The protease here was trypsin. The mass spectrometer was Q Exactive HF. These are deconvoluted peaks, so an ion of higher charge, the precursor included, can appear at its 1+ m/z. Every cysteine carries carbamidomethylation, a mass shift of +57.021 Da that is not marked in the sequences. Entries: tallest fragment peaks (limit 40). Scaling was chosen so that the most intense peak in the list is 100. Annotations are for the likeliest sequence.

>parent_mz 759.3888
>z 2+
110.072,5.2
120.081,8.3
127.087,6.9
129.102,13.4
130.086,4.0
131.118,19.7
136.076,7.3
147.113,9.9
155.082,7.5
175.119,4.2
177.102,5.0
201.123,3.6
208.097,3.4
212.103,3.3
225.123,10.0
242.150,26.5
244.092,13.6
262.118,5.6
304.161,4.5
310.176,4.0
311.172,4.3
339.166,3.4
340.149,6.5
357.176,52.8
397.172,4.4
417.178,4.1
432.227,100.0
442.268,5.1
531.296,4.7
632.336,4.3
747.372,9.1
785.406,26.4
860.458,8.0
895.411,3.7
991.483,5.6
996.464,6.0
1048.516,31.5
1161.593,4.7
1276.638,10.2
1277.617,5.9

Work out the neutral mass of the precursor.
By the relation M = (m/z − 1.00728) × 2, M is 1516.763 Da.

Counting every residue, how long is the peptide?
Peptide length = 14 residues.

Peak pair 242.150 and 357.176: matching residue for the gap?
That is a gap of 115.026, so it matches aspartate (D) (residue mass 115.027).

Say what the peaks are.
147.113  y1
432.227  y4
531.296  y5
632.336  y6
747.372  y7
860.458  y8
1048.516  y10
1161.593  y11
1276.638  y12
242.150  b2
357.176  b3
129.102  y1-H2O
130.086  y1-NH3
225.123  b2-NH3
339.166  b3-H2O
340.149  b3-NH3
127.087  int PG-CO
155.082  int PG
201.123  int TV
244.092  int QD
417.178  int DIGM

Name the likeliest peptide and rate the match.
LQDIGMIDTVPGMK
Assignment confidence: 99%

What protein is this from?
Thiamine thiazole synthase, chloroplastic (LOC100841709, I1GTU4), residues 245 to 258.

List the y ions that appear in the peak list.
y1, y4, y5, y6, y7, y8, y10, y11 and y12.

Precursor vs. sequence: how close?
Calc. m/z 759.3887, error +0.1 ppm.

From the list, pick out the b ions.
b2 and b3.